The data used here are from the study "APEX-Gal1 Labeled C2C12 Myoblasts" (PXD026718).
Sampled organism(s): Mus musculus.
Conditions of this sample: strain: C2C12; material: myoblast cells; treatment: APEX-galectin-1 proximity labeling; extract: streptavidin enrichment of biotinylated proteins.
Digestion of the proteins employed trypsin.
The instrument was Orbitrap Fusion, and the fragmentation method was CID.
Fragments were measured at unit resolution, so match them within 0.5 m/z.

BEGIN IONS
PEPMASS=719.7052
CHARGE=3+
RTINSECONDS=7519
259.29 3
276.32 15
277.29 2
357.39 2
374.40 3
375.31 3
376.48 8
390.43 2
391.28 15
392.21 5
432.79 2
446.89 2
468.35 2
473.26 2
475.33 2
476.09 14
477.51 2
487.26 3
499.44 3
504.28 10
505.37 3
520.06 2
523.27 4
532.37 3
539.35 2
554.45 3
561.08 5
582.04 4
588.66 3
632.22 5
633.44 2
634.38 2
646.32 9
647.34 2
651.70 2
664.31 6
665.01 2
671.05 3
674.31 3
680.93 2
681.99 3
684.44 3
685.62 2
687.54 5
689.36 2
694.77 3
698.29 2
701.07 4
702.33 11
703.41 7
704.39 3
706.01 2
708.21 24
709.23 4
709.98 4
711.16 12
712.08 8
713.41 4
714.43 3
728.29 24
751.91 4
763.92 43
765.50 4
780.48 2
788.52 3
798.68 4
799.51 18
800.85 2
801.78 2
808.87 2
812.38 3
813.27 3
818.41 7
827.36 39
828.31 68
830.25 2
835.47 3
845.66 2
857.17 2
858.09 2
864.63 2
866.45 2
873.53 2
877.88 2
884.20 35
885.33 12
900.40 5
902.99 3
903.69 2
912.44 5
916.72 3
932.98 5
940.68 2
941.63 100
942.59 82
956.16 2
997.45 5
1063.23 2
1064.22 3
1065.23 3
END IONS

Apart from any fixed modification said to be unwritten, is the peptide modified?
Modified: yes (a TMT 6/10/11-plex tag on K16).

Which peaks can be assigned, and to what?
y6^2 = 476.09; y9^2 +EVL = 646.32; y10^2 +Y = 728.29; y13^2 +GAA = 827.36; y14^2 +L = 884.20; y15^2 +D = 941.63; b2 +FQ = 276.32; b3 +D = 391.28; b4 +L = 504.28; b8 = 866.45; b3 M+1 = 392.21; b4 M+1 = 505.37

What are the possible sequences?
FQDLGAAYEVLSDSEK(tmt)R (0.99)